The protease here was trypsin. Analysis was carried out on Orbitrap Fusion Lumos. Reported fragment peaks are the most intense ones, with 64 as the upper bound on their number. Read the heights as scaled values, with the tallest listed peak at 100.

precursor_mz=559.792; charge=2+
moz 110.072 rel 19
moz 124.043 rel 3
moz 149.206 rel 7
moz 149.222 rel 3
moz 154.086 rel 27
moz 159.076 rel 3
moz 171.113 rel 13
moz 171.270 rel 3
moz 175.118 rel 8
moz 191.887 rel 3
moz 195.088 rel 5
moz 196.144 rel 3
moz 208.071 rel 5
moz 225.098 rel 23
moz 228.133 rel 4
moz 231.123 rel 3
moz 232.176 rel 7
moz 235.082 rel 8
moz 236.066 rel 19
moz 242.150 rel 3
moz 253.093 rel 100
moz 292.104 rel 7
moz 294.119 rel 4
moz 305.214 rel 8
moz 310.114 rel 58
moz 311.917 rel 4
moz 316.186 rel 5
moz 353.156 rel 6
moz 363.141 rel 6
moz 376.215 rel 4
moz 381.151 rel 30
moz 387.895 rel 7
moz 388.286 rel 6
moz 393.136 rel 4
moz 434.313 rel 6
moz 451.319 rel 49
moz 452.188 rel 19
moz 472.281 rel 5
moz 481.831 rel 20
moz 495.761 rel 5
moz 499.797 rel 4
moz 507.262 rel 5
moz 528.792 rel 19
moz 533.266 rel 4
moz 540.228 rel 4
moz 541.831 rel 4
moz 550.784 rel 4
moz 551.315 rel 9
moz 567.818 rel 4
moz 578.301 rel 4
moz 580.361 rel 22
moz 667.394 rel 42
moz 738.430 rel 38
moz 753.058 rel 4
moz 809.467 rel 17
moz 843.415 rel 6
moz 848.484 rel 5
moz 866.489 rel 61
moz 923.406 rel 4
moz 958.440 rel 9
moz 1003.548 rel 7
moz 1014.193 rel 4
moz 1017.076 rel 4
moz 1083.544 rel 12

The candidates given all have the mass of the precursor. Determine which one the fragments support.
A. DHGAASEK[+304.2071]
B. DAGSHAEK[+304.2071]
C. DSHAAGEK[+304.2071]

The answer is A. Ion types: b and y; matched: 11 for A, 3 for B and 3 for C.

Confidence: 0.99
Assignments: 110.072 is imm. H | 159.076 is int. AS | 195.088 is int. HG | 225.098 is a2 | 235.082 is b2-H2O | 253.093 is b2 | 292.104 is b3-H2O | 305.214 is cleaved tag | 310.114 is b3 | 353.156 is a4 | 363.141 is b4-H2O | 381.151 is b4 | 451.319 is y1 | 452.188 is b5 | 550.784 is p-H2O++ | 580.361 is y2 | 667.394 is y3 | 738.430 is y4 | 809.467 is y5 | 848.484 is y6-H2O | 866.489 is y6 | 1003.548 is y7